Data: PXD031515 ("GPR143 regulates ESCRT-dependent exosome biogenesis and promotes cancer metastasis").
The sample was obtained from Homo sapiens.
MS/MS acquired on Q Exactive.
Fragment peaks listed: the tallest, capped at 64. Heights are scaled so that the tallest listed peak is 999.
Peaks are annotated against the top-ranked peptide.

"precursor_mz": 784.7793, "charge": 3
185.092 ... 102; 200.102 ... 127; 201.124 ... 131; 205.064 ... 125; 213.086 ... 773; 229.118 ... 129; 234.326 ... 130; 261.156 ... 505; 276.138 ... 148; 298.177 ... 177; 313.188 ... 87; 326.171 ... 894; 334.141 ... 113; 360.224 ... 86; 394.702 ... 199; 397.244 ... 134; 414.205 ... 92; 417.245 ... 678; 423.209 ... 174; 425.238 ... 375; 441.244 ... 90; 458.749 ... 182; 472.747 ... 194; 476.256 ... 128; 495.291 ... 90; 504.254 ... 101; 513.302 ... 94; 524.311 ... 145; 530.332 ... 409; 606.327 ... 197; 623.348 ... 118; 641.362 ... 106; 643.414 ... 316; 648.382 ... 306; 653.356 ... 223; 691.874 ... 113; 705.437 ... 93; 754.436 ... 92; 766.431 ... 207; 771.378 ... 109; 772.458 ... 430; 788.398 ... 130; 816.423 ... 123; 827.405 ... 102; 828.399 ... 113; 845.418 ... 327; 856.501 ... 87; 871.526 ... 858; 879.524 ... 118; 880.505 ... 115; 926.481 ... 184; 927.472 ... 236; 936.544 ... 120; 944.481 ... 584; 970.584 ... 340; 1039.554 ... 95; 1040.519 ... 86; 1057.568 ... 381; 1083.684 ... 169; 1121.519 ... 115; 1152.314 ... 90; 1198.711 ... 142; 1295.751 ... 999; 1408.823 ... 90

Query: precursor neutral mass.
A neutral mass of 2351.316 Da follows from (m/z − 1.00728) × 3.

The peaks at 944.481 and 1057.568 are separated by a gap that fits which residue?
The difference is 113.087, which corresponds to leucine or isoleucine (L/I), residue mass 113.084.

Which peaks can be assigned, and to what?
  261.156 y2
  360.224 y3
  417.245 y4
  530.332 y5
  643.414 y6
  772.458 y7
  871.526 y8
  970.584 y9
  1083.684 y10
  1198.711 y11
  1295.751 y12
  648.382 y12²⁺
  1408.823 y13
  856.501 y16²⁺
  200.102 b2
  313.188 b3
  441.244 b4
  641.362 b6
  788.398 b7
  845.418 b8
  944.481 b9
  1057.568 b10
  513.302 y5-NH3
  623.348 b6-H2O
  771.378 b7-NH3
  827.405 b8-H2O
  828.399 b8-NH3
  926.481 b9-H2O
  927.472 b9-NH3
  1039.554 b10-H2O
  185.092 int PD-CO
  201.124 int SL
  205.064 int M(+15.99)G
  213.086 int PD
  229.118 int DL
  326.171 int LPD
  425.238 int VLPD
  524.311 int PDLVV
  653.356 int PDLVVE

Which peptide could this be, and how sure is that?
- QALQSLM(+15.99)GVLPDLVVEILGVNK, probability 0.99

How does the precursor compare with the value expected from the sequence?
By calculation the m/z is 784.7784, which means an error of +1.1 ppm.